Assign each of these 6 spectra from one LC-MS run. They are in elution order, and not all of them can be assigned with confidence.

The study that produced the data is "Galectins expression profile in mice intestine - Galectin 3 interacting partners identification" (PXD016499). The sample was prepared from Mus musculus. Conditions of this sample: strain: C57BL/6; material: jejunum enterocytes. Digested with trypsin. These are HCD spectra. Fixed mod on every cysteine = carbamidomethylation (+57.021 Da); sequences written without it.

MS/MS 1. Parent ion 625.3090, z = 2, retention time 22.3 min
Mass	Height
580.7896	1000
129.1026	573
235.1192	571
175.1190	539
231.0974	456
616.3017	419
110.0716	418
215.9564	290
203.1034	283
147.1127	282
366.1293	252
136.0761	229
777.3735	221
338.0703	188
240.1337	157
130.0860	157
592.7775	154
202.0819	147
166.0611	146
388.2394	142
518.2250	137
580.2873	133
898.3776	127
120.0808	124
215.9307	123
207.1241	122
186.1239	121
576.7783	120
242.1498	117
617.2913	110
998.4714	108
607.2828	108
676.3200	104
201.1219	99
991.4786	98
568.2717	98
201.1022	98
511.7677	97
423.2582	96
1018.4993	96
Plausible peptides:
1. TELQTTNAENK picked at isotope +1 (85%)
Share of listed intensity explained: 23%
Protein match: Solute carrier family 4 (anion exchanger), member 1, adaptor protein (Slc4a1ap, E9PX68)
Precursor neutral mass: 1248.603 Da (M+1 peak)
Matched peaks: 129.1026 = y1-H2O, 130.0860 = y1-NH3, 147.1127 = y1, 203.1034 = a2, 231.0974 = b2, 676.3200 = y6, 777.3735 = y7

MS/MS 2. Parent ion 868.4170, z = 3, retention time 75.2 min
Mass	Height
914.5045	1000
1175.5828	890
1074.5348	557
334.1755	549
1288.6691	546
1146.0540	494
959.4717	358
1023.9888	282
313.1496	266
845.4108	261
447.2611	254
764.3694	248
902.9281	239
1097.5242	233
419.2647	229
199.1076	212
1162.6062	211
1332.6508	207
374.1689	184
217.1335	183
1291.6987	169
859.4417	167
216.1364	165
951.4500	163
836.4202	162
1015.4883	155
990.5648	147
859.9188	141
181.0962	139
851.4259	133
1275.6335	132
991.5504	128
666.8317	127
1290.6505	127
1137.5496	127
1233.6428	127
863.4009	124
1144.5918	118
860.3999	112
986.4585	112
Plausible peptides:
1. (ac)-VGNPFELDTQQGPQVDKEQFER (80%)
Precursor neutral mass: 2602.229 Da
Matched peaks: 181.0962 = b2-H2O, 199.1076 = b2, 313.1496 = b3, 374.1689 = int(PFE), 666.8317 = y11(2+), 764.3694 = y19(3+), 836.4202 = y6, 845.4108 = y14(2+), 902.9281 = y15(2+), 951.4500 = y7, 959.4717 = y16(2+), 1015.4883 = b9, 1023.9888 = y17(2+), 1097.5242 = y18(2+), 1137.5496 = y19-NH3(2+), 1146.0540 = y19(2+), 1275.6335 = y10, 1332.6508 = y11

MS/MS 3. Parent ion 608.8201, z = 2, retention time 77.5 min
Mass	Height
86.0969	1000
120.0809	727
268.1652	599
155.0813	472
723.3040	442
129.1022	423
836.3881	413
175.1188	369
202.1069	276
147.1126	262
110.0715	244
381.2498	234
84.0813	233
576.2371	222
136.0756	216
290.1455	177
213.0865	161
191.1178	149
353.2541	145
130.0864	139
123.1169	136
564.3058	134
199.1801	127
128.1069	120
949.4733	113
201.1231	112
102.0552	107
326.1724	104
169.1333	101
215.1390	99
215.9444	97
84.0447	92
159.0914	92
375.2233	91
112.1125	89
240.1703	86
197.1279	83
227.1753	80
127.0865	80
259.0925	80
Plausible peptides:
1. (+26)-AGLILFGNDDR (85%)
Share of listed intensity explained: 59%
Protein match: Cytosolic 10-formyltetrahydrofolate dehydrogenase (Aldh1l1, Q8R0Y6)
Precursor neutral mass: 1215.626 Da
Matched peaks: 86.0969 = L/I immonium, 120.0809 = F immonium, 127.0865 = a2, 155.0813 = b2, 175.1188 = y1, 199.1801 = int(LI-CO), 227.1753 = int(LI), 240.1703 = a3, 268.1652 = b3, 290.1455 = y2, 353.2541 = a4, 381.2498 = b4, 576.2371 = y5, 723.3040 = y6, 836.3881 = y7, 949.4733 = y8

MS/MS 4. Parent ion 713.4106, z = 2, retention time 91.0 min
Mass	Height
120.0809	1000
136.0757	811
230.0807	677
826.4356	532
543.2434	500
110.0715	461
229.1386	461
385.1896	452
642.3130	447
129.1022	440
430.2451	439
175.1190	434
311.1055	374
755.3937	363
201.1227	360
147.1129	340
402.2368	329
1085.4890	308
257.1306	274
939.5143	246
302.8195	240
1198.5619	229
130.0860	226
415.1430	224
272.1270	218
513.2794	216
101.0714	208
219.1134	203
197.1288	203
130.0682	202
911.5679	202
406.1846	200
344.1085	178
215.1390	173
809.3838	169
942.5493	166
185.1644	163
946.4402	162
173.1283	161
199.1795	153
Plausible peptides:
1. (+26)-VMQVLNADAIVVK (35%)
Precursor neutral mass: 1424.807 Da
Matched peaks: 101.0714 = Q immonium, 129.1022 = y1-H2O, 130.0860 = y1-NH3, 147.1129 = y1, 229.1386 = a2, 257.1306 = b2, 385.1896 = b3, 942.5493 = y9

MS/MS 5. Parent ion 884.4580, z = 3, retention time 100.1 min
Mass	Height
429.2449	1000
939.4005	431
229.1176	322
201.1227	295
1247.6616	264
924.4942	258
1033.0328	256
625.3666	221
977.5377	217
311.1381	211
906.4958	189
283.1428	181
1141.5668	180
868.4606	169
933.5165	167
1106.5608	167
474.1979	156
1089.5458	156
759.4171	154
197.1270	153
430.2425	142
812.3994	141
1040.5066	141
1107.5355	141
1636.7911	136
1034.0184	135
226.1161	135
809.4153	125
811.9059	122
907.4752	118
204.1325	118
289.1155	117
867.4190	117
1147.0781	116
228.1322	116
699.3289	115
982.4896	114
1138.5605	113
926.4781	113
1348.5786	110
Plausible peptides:
1. IDMNLTDLLGELQRDPW(ox)PVPQGK (35%)
Precursor neutral mass: 2650.352 Da
Matched peaks: 201.1227 = a2, 204.1325 = y2, 229.1176 = b2, 429.2449 = y4, 474.1979 = b4, 625.3666 = y6, 811.9059 = y14(2+), 868.4606 = y15(2+), 907.4752 = y8-NH3, 924.4942 = y8, 1033.0328 = y18(2+)

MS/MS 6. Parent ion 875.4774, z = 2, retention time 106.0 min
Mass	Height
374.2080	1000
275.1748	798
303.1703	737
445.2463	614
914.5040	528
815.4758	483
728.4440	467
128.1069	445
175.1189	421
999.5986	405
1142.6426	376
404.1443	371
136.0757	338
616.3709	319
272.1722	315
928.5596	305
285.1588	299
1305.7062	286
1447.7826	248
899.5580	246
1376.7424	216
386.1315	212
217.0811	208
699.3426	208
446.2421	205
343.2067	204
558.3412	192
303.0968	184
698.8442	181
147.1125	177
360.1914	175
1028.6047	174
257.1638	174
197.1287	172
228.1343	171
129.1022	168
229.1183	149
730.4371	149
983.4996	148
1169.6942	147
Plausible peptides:
1. (ac)-LFAAYNEGIINLLEK (85%)
Share of listed intensity explained: 52%
Protein match: Phosphatidylinositol-binding clathrin assembly protein (Picalm, Q7M6Y3)
Precursor neutral mass: 1748.940 Da
Matched peaks: 128.1069 = a1, 129.1022 = y1-H2O, 136.0757 = Y immonium, 147.1125 = y1, 228.1343 = int(IN), 275.1748 = a2, 285.1588 = b2-H2O, 303.1703 = b2, 374.2080 = b3, 445.2463 = b4, 616.3709 = y5, 899.5580 = y8, 1028.6047 = y9, 1142.6426 = y10, 1305.7062 = y11, 1376.7424 = y12, 1447.7826 = y13